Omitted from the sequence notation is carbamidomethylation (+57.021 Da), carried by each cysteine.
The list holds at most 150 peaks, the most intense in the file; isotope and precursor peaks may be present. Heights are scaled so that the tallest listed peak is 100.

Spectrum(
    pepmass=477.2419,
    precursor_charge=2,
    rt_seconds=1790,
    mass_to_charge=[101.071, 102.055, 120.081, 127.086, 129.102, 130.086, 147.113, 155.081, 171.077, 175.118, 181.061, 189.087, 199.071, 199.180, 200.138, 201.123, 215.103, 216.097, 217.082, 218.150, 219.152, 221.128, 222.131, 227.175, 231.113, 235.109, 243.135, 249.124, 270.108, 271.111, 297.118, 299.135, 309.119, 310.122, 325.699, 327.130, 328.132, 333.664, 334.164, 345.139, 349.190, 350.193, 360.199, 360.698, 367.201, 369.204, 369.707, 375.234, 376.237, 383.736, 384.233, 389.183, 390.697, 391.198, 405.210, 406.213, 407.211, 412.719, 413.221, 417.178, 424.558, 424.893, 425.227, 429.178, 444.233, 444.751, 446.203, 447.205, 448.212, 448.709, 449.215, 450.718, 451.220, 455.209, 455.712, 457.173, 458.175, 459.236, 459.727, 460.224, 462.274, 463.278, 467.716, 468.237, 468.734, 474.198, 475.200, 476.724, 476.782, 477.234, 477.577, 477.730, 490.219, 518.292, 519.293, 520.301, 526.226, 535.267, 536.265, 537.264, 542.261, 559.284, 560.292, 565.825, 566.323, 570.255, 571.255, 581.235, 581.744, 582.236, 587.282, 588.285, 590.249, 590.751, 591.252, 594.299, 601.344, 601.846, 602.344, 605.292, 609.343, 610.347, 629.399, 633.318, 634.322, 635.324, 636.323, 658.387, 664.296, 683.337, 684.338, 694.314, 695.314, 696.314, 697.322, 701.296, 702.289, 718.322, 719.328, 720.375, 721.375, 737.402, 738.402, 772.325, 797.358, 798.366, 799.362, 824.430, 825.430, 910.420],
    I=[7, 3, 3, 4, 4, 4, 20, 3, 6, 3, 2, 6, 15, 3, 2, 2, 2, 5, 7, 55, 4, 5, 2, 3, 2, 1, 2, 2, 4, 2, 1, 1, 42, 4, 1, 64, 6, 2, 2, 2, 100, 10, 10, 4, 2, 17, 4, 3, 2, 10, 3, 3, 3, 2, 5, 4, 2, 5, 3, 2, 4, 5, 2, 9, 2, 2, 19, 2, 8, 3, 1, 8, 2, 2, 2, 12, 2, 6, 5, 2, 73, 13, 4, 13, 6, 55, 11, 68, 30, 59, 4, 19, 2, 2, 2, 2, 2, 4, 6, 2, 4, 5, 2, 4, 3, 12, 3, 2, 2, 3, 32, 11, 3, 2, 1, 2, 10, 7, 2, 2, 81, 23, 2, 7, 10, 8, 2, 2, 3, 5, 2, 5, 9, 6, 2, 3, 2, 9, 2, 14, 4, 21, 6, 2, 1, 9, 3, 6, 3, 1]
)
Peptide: ESQFLMAK, 99%
Modifications: none
Chemical formula: C42H68N10O13S
Calculated monoisotopic mass: 952.4688 Da
Matched intensity: 55%
Bond coverage: 7 of 7
Precursor neutral mass: 952.469 Da
Annotated peaks: immonium Q 101.071; a1 102.055; immonium F 120.081; y1-H2O 129.102; y1-NH3 130.086; y1 147.113; a2 189.087; b2-H2O 199.071; y2-H2O 200.138; y2-NH3 201.123; SQ internal 216.097; b2 217.082; y2 218.150; y2 isotope 219.152; b3-H2O 327.130; b3-H2O isotope 328.132; b3 345.139; y3 349.190; y3 isotope 350.193; y6++ 369.204; y6++ isotope 369.707; y7++ 412.719; y7++ isotope 413.221; y4 462.274; y4 isotope 463.278; prec-H2O++ 468.237; prec-H2O++ isotope 468.734; b4-H2O 474.198; b4-H2O isotope 475.200; b5-H2O 587.282; b5-H2O isotope 588.285; b5 605.292; y5 609.343; y5 isotope 610.347; b6-H2O 718.322; b6-H2O isotope 719.328; y6-NH3 720.375; y6-NH3 isotope 721.375; y6 737.402; y6 isotope 738.402; y7 824.430; y7 isotope 825.430
Probable co-eluting peptide: GPDFCSLR, charge 2, m/z 476.22; its peaks: b2 155.081; y1 175.118; b3 270.108; y3 375.234; b4 417.178; y4 535.267; y6 797.358

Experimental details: The sample: run type: standard. Fragmentation: HCD. These are synthetic peptides, not a digest.